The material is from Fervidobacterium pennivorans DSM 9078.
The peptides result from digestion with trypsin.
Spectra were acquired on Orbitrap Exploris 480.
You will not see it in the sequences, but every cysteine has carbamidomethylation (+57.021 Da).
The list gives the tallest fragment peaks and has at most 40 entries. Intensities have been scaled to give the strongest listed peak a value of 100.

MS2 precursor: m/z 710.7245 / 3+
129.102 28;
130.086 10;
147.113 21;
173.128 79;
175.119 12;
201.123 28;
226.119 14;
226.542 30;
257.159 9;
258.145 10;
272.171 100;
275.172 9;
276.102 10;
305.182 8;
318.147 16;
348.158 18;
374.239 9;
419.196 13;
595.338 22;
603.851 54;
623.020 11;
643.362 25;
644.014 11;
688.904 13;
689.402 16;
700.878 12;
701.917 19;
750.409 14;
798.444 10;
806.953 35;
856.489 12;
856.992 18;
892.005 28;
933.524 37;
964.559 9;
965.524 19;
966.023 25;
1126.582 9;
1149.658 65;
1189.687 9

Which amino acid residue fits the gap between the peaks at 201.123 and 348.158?
That is a gap of 147.035, so it matches methionine (M) with oxidation (residue mass 147.035).

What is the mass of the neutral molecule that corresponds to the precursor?
(m/z − 1.00728) × 3 = 2129.152 Da.

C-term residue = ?
That is lysine (K).

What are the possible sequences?
TVM(+15.99)AVLVDKREQAAVEVQK
Confidence: 99%

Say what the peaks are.
a2 at 173.128 | y17-CH4SO²⁺ at 933.524 | y14²⁺ at 806.953 | b2 at 201.123 | y16²⁺ at 892.005 | y1-H2O at 129.102 | y17²⁺ iso1 at 966.023 | y11²⁺ at 643.362 | y1 at 147.113 | y17²⁺ at 965.524 | b3 at 348.158 | y15²⁺ iso1 at 856.992 | int. VM(+15.99)A at 318.147 | y13²⁺ at 750.409 | b4 at 419.196 | y15²⁺ at 856.489 | y12²⁺ at 700.878 | y17³⁺ at 644.014 | y1-NH3 at 130.086 | y2-NH3 at 258.145 | y14-NH3²⁺ at 798.444 | y2 at 275.172 | y2-H2O at 257.159 | y3 at 374.239